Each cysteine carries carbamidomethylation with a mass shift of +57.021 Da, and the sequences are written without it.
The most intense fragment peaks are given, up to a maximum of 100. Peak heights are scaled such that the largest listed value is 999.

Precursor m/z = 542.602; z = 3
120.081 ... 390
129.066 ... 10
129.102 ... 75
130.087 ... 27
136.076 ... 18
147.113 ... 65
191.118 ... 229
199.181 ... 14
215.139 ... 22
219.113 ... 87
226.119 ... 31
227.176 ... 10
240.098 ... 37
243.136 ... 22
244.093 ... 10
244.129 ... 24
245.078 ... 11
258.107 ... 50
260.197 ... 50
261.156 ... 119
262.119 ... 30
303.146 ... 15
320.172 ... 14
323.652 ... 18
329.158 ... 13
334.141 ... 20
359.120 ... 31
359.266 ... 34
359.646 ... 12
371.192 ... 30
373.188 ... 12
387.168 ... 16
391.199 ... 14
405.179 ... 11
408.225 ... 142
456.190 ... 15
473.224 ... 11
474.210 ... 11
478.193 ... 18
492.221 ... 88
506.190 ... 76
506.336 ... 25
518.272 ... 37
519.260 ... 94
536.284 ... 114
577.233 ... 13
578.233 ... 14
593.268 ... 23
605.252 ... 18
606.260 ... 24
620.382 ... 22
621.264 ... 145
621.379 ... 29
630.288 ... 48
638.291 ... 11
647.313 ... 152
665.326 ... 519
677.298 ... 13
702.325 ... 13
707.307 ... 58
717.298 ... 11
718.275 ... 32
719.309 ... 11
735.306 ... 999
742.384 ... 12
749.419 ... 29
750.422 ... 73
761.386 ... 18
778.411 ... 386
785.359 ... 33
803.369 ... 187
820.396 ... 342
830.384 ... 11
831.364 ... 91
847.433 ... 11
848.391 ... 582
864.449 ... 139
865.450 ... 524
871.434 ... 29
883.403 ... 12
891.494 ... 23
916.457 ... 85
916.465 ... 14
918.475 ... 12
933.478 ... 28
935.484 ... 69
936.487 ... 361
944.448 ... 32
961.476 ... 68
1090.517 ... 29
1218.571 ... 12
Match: YRGDENLLEQFNK (99%)
Mods: none | Molecular formula: C71H108N20O24 | Calculated mass: 1624.7845 Da | Backbone bonds with an ion: 10 of 12
Fragment assignments: 120.081 [immonium F], 129.102 [y1-18], 130.087 [y1-17], 136.076 [immonium Y], 147.113 [y1], 199.181 [LL-28 internal], 215.139 [LE-28 internal], 227.176 [LL internal], 240.098 [EQ-18 internal], 243.136 [LE internal], 244.093 [EN internal], 244.129 [y2-17], 245.078 [DE internal], 258.107 [EQ internal], 261.156 [y2], 262.119 [FN internal], 303.146 [b2-17], 320.172 [b2], 329.158 [RGD internal], 359.120 [DEN internal], 359.646 [b6-17(2+)], 371.192 [LEQ internal], 387.168 [EQF-18 internal], 391.199 [y3-17], 405.179 [EQF internal], 408.225 [y3], 474.210 [b4-18], 492.221 [b4], 518.272 [y4-18], 519.260 [y4-17], 536.284 [y4], 593.268 [a5], 621.264 [b5], 647.313 [y5-18], 665.326 [y5], 707.307 [a6], 717.298 [b6-18], 718.275 [b6-17], 735.306 [b6], 761.386 [y6-17], 778.411 [y6], 820.396 [a7], 830.384 [b7-18], 831.364 [b7-17], 848.391 [b7], 891.494 [y7], 933.478 [a8], 944.448 [b8-17], 961.476 [b8], 1090.517 [b9], 1218.571 [b10]

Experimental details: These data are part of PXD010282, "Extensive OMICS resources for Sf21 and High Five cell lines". Species in the dataset: Spodoptera frugiperda and Trichoplusia ni. The sample: strain: High Five; material: cells; extract: tryptic peptides, high pH reversed-phase prefractionated; method: MaxQuant Andromeda peak list, HCD FTMS. Enzyme used for proteolysis: trypsin. The software merged each recognised isotope cluster into one peak at charge 1.